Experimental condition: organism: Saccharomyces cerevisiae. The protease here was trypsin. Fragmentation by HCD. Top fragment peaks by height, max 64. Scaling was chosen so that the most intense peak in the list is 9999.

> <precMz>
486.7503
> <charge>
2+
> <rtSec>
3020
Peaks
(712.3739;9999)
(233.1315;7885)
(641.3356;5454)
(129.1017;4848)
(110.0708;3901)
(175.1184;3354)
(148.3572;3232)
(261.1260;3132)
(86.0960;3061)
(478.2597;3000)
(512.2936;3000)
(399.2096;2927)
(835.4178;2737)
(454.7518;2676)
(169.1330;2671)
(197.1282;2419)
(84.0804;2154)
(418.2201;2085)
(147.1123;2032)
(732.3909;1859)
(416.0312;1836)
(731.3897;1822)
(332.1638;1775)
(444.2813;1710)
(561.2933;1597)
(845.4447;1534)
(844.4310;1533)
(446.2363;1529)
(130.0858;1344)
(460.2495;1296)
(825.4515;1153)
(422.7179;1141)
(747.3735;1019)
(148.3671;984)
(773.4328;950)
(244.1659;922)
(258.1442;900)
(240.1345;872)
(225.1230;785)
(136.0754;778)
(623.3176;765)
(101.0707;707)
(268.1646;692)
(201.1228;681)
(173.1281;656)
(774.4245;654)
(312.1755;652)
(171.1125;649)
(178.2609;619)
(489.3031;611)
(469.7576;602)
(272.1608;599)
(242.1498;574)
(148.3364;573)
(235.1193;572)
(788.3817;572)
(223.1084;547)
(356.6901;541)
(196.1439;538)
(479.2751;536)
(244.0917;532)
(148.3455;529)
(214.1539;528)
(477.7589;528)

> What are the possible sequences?
1) M(ox)LAELSHR (confidence 0.99)

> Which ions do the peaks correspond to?
175.1184 is y1; 312.1755 is y2; 399.2096 is y3; 512.2936 is y4; 641.3356 is y5; 712.3739 is y6; 356.6901 is y6++; 825.4515 is y7; 261.1260 is b2; 332.1638 is b3; 197.1282 is b2-CH4SO; 268.1646 is b3-CH4SO; 233.1315 is a2; 454.7518 is prec-CH4SO++; 173.1281 is internal LS-CO; 201.1228 is internal LS; 86.0960 is imm L/I; 110.0708 is imm H